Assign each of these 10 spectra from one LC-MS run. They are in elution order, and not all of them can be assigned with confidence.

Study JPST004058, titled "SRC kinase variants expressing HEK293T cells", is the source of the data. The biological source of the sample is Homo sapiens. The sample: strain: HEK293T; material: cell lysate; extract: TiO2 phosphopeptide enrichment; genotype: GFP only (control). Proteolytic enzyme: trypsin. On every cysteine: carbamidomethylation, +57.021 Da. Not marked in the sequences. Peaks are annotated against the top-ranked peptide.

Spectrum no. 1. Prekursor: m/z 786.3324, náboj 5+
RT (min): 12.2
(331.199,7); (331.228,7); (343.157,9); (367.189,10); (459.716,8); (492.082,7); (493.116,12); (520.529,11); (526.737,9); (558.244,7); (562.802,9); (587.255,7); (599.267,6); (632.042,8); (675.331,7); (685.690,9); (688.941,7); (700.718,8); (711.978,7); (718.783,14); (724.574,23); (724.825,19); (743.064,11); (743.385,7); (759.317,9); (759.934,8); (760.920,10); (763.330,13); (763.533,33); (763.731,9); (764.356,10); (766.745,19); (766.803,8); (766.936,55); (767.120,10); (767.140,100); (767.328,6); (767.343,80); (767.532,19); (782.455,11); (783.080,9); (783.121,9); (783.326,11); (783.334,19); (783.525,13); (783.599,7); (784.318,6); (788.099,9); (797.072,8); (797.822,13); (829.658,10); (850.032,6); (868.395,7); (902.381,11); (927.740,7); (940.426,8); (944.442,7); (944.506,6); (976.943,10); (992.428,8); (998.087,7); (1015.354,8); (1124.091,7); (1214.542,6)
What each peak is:
331.199 → y(3)
944.442 → y(9)
763.330 → y(15)-18^2
1015.354 → b(9)-18
766.745 → parent-98^5
Interpretation: ERDGGTSY(ph)SPQENSHNHSALHSSNSHSSNPSNNPSK
Confidence: 0.45
Other contenders: ERDGGTSYS(ph)PQENSHNHSALHSSNSHSSNPSNNPSK, 0.05
The site of the modification is ambiguous.

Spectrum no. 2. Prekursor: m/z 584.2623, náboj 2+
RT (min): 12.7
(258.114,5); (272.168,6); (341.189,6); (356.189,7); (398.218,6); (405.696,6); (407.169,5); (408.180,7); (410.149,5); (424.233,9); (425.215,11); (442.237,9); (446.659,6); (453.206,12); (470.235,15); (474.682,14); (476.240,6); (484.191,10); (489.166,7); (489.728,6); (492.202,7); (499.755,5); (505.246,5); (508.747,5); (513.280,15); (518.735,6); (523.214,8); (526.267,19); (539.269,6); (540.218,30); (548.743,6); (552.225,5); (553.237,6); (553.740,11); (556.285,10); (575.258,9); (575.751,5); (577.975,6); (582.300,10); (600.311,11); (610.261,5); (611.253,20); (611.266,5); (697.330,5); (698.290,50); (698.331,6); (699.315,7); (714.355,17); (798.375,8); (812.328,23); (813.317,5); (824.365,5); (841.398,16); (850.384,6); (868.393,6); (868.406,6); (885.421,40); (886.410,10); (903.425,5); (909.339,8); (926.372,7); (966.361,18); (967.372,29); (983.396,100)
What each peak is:
272.168 → y(2)
540.218 → y(4)
611.253 → y(5)
698.290 → y(6)
812.328 → y(7)
926.372 → y(8)
983.396 → y(9)
492.202 → y(9)^2
548.743 → y(10)^2
356.189 → b(4)
470.235 → b(5)
341.189 → y(3)-98
442.237 → y(4)-98
513.280 → y(5)-98
600.311 → y(6)-98
714.355 → y(7)-98
909.339 → y(8)-17
885.421 → y(9)-98
966.361 → y(9)-17
499.755 → y(10)-98^2
453.206 → b(5)-17
798.375 → b(9)-98
575.258 → parent-18^2
575.751 → parent-17^2
Interpretation: AIGNNSATS(ph)PR
Confidence: 0.95

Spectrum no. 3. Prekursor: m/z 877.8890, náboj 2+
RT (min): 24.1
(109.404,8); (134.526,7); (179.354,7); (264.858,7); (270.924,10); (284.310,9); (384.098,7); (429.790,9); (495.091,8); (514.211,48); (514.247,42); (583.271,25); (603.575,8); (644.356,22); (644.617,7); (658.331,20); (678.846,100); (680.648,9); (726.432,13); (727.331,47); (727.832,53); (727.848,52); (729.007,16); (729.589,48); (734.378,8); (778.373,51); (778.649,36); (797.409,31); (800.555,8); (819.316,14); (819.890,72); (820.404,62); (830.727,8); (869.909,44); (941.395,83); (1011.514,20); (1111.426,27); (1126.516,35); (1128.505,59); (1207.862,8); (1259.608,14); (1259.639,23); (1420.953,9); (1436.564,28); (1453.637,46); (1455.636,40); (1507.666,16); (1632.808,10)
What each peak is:
644.356 → y(6)
1126.516 → y(10)
1453.637 → y(13)
727.331 → y(13)^2
1111.426 → b(10)
1436.564 → b(13)
727.832 → y(13)^2 iso1
Interpretation: AETPTESVS(ph)EPEVATK
Confidence: 0.45
Other contenders: AETPTES(ph)VSEPEVATK, 0.40
The site of the modification is ambiguous.

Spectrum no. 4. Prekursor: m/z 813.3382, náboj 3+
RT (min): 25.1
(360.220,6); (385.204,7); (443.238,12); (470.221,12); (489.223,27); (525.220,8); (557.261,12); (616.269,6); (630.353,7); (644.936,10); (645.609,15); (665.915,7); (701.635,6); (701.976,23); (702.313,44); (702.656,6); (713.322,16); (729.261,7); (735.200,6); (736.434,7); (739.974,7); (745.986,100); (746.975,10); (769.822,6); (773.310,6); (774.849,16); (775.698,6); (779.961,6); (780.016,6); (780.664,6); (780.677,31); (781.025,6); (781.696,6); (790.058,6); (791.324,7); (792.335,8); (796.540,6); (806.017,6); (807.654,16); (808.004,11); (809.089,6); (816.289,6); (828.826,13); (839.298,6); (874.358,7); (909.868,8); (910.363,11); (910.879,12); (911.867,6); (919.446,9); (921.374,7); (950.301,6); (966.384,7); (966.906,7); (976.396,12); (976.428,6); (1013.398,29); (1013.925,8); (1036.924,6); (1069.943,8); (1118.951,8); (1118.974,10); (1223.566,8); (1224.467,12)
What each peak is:
489.223 → y(4)
792.335 → y(7)
921.374 → y(8)
525.220 → y(9)^2
1013.398 → y(18)^2
1069.943 → y(19)^2
745.986 → y(20)^3
470.221 → b(5)
557.261 → b(6)
910.879 → b(17)^2
616.269 → y(11)-98^2
976.396 → y(17)-17^2
774.849 → b(15)-98^2
966.384 → b(18)-18^2
780.677 → parent-98^3
807.654 → parent-17^3
Interpretation: SDPLGSTQDHALS(ph)QESSEPGCR
Confidence: 0.80

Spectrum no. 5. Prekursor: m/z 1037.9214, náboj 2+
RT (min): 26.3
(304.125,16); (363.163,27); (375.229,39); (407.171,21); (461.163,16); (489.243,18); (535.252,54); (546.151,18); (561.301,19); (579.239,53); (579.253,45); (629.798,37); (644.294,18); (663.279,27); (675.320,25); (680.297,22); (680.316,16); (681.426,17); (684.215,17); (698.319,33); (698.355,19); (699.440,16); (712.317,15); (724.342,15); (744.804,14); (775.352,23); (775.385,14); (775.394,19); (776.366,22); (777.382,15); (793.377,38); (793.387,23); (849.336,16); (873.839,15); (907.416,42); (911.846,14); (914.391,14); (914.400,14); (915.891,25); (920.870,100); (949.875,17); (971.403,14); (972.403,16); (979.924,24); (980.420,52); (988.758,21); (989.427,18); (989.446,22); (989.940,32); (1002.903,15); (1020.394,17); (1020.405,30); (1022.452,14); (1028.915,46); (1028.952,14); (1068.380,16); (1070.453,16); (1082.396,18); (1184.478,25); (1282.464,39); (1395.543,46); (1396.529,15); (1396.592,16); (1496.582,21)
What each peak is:
375.229 → y(3)
535.252 → y(4)
698.319 → y(5)
914.391 → y(7)
1282.464 → y(10)
1395.543 → y(11)
1496.582 → y(12)
920.870 → y(15)^2
363.163 → b(3)
579.239 → b(5)
680.297 → b(6)
793.377 → b(7)
907.416 → b(8)
680.316 → y(5)-18
1070.453 → y(9)-98
1184.478 → y(10)-98
911.846 → y(15)-18^2
461.163 → b(4)-17
775.352 → b(7)-18
1028.915 → parent-18^2
Interpretation: AYQDTTLNSS(ph)SEYCVEK
Confidence: 0.80
Other contenders: AYQDTTLNS(ph)SSEYCVEK, 0.15
The site of the modification is ambiguous.

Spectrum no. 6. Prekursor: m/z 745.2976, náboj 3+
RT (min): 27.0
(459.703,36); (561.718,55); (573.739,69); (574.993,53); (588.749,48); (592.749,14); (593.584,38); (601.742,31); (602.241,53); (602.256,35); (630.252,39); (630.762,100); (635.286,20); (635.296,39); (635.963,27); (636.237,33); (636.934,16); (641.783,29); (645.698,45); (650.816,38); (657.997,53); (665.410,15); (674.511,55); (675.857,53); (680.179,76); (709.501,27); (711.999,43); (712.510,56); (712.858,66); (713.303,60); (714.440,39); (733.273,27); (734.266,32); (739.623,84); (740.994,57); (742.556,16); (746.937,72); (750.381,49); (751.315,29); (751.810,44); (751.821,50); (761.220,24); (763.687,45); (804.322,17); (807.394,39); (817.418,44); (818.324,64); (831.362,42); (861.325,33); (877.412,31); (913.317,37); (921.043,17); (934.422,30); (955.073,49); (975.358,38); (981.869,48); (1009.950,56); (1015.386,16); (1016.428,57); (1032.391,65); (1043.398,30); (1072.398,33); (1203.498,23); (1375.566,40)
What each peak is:
602.241 → y(4)
733.273 → y(5)
861.325 → y(6)
1032.391 → y(9)
975.358 → b(10)
601.742 → b(12)^2
630.252 → b(13)^2
751.315 → b(16)^2
981.869 → b(19)^2
1015.386 → y(9)-17
1072.398 → b(11)-17
592.749 → b(12)-18^2
739.623 → parent-17^3
751.810 → b(16)^2 iso1
751.821 → b(16)^2 iso1
Interpretation: HSM(ox)GPGGYGDNLGGGQMY(ph)SPR
Confidence: 0.60
Other contenders: HSM(ox)GPGGYGDNLGGGQMYS(ph)PR, 0.30
The site of the modification is ambiguous.

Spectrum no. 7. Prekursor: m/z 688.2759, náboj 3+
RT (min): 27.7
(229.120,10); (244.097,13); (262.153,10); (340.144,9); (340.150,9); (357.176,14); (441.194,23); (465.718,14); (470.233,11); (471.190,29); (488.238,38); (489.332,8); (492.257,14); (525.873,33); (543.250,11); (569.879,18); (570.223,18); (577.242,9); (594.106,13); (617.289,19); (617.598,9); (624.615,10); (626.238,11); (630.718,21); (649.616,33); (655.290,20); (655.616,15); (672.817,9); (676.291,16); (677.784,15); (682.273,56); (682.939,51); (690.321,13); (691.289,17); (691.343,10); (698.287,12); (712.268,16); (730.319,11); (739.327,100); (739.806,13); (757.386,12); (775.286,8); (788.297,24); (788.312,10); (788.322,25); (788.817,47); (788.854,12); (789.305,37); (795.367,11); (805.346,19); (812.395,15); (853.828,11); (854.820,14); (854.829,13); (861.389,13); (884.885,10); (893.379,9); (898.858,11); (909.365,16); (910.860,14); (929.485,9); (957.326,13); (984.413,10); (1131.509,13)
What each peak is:
262.153 → y(2)
488.238 → y(4)
712.268 → y(6)
788.312 → y(13)^2
853.828 → y(14)^2
244.097 → b(2)
357.176 → b(3)
676.291 → b(11)^2
788.297 → b(13)^2
470.233 → y(4)-18
739.327 → y(13)-98^2
861.389 → y(15)-98^2
340.150 → b(3)-17
471.190 → b(4)-17
795.367 → b(7)-18
655.616 → parent-98^3
682.273 → parent-18^3
Interpretation: QDIMPEVDKQS(ph)GS(ph)PESR
Confidence: 0.85

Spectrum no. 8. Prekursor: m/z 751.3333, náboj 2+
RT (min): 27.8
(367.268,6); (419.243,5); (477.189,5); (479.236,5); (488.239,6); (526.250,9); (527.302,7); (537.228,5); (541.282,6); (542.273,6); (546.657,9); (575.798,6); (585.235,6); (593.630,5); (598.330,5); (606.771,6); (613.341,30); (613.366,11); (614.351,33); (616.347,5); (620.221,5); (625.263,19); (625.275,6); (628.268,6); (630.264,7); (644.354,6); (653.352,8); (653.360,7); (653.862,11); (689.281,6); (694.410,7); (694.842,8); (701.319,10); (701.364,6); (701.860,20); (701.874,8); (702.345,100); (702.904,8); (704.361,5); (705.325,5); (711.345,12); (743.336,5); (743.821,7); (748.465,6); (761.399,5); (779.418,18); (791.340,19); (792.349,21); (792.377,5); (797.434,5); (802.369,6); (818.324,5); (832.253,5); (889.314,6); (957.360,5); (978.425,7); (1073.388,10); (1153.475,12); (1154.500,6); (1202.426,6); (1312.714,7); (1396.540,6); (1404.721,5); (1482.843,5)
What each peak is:
419.243 → y(3)
613.341 → y(5)
978.425 → y(8)
625.275 → b(5)
889.314 → b(7)
779.418 → y(7)-98
527.302 → b(5)-98
791.340 → b(7)-98
702.345 → parent-98^2
Interpretation: SLS(ph)RTPS(ph)PPPFR
Confidence: 0.40
Other contenders: SLSRT(ph)PS(ph)PPPFR, 0.25; S(ph)LSRTPS(ph)PPPFR, 0.20
The site of the modification is ambiguous.

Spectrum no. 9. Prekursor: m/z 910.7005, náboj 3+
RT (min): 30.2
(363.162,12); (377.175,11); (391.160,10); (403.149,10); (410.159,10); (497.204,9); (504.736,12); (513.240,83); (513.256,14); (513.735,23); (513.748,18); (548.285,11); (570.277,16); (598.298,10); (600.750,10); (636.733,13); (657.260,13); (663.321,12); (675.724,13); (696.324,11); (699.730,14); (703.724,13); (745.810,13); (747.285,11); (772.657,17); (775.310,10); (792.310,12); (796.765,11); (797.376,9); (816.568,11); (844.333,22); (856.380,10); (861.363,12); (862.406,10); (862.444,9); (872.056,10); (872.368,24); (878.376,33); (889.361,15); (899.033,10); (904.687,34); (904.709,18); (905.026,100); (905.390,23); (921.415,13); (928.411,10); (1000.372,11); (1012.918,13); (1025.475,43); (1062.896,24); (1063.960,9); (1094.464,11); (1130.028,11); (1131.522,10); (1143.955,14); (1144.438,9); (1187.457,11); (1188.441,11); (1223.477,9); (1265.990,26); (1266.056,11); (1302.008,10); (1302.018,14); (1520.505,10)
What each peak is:
797.376 → y(6)
928.411 → y(7)
1025.475 → y(8)
513.240 → y(8)^2
598.298 → y(10)^2
856.380 → y(14)^2
1265.990 → y(21)^2
844.333 → y(21)^3
504.736 → y(8)-17^2
1012.918 → y(17)-98^2
1094.464 → y(18)-98^2
792.310 → b(8)-98
904.687 → parent-18^3
905.026 → parent-17^3
Interpretation: QASASYDS(ph)EEEEEGLPMSYDEKR
Confidence: 0.75
Other contenders: QASAS(ph)YDSEEEEEGLPMSYDEKR, 0.05
The site of the modification is ambiguous.

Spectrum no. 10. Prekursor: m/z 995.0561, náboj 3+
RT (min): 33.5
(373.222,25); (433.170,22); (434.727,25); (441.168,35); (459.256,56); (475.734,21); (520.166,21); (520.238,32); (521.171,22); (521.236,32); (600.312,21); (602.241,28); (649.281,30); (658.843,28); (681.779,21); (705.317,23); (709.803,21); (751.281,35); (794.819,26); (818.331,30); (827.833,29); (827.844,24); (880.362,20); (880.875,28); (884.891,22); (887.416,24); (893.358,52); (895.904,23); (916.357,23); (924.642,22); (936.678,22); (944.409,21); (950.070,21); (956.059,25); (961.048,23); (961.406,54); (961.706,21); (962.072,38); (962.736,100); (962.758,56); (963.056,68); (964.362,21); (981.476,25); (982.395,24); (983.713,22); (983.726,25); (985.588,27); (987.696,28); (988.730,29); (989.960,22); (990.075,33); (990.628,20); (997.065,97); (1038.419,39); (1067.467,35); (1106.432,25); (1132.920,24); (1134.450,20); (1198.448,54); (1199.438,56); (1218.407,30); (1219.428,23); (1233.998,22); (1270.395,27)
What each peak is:
520.238 → y(5)
649.281 → y(6)
1218.407 → y(11)
893.358 → y(16)^2
818.331 → b(7)
1038.419 → b(9)
1198.448 → b(10)
681.779 → y(13)-98^2
964.362 → y(17)-18^2
Interpretation: APYQENDGYCPDLELS(ph)DSEAESDGNK
Confidence: 0.45
Other contenders: APYQENDGYCPDLELSDS(ph)EAESDGNK, 0.45
The site of the modification is ambiguous.